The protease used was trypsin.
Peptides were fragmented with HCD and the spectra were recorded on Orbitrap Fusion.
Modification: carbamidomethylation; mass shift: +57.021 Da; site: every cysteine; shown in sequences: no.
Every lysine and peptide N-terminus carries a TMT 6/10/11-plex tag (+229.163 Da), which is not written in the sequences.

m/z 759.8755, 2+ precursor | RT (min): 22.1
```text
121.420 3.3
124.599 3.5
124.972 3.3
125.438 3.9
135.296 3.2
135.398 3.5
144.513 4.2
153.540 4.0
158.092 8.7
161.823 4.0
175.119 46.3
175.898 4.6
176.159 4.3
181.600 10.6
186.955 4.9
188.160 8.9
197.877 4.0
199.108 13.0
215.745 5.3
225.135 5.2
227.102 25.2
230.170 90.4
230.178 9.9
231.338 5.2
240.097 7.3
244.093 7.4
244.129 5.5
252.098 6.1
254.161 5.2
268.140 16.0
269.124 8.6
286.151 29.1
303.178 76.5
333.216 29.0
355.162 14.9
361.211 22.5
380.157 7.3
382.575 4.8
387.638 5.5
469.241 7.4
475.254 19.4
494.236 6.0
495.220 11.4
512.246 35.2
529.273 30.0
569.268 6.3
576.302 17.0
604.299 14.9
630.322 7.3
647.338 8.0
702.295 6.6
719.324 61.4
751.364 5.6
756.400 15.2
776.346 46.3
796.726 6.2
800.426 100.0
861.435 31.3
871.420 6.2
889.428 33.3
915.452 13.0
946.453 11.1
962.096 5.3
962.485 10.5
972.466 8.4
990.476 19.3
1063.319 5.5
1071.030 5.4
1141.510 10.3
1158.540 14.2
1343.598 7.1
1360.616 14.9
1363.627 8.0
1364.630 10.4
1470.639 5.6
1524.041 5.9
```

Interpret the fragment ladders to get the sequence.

The precursor at m/z 759.8755, charge 2+, has a neutral mass of 1517.736 Da.

y ions: C-terminus first, starting mass water plus a proton (19.018):
y1 175.119: +156.101 = R
y2 303.178: +128.059 = Q
y4 529.273: +226.095 = a gap that may be E + P (this step gives no order)
y5 630.322: +101.049 = T
y7 800.426: +170.104 = a gap that may be A + V, or G + L/I (this step gives no order)
y8 915.452: +115.026 = D
y10 1158.540: +243.088 = a gap that may be D + Q, or E + N, or G + W (this step gives no order)
From the last y ion to the intact peptide (MH+): 360.20 = M with the terminal +229.16

b series, reading in from the N-terminus, initial value a proton (1.007):
b1 361.211: +360.204 = M with the terminal +229.16
b2 475.254: +114.043 = N
b3 604.299: +129.045 = E
b4 719.324: +115.025 = D
b5 776.346: +57.022 = G
b6 889.428: +113.082 = L/I
b7 990.476: +101.048 = T

What the steps support is MNEDGLT{226.095}QR; they leave the rest open. Each L may be isoleucine.

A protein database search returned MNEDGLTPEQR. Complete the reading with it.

226.095: PE, 226.095 by calculation
Total: 1517.735 Da calculated, 1517.736 Da from the precursor.

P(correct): 0.99
What each peak is:
  175.12 y1 +R
  303.18 y2 +Q
  529.27 y4 +PE
  630.32 y5 +T
  800.43 y7 +GL
  915.45 y8 +D
  1158.54 y10 +NE
  361.21 b1 +M
  475.25 b2 +N
  604.30 b3 +E
  719.32 b4 +D
  776.35 b5 +G
  889.43 b6 +L
  990.48 b7 +T
  158.09 y1-NH3
  286.15 y2-NH3
  512.25 y4-NH3
  1141.51 y10-NH3
  702.30 b4-NH3
  871.42 b6-H2O
  972.47 b7-H2O
  333.22 a1
  576.30 a3
  861.44 a6
  962.49 a7
  751.36 p-NH3(2+)
  199.11 int(TP)
  227.10 int(PE)
  244.09 int(NE)
  355.16 int(PEQ)
  230.17 intact tag